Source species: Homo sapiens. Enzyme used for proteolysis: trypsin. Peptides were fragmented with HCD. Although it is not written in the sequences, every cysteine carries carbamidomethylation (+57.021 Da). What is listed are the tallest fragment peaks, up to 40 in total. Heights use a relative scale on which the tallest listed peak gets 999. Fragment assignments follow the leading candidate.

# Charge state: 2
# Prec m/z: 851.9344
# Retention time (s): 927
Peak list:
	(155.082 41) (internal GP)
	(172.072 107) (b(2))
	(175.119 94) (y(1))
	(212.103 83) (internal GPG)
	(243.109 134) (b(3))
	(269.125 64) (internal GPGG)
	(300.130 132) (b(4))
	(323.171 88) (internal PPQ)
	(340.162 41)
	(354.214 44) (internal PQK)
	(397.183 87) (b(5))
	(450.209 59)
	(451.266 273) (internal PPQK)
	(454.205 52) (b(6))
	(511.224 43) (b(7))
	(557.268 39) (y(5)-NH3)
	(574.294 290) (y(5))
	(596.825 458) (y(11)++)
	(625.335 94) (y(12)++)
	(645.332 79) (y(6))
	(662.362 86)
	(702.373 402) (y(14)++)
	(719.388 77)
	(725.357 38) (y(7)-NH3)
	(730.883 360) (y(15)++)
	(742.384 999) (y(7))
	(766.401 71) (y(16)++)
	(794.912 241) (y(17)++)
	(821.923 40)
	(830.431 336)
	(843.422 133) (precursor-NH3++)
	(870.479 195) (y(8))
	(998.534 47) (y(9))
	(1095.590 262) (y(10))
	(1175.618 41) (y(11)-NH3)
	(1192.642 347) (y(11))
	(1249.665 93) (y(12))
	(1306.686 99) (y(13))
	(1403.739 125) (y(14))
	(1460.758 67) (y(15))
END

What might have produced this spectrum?
[+43.0058]-AGAGPGGPPQKPAPSSQR
Estimated confidence: 99%

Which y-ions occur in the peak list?
y1, y5, y6, y7, y8, y9, y10, y11, y12, y13, y14, y15, y16 and y17.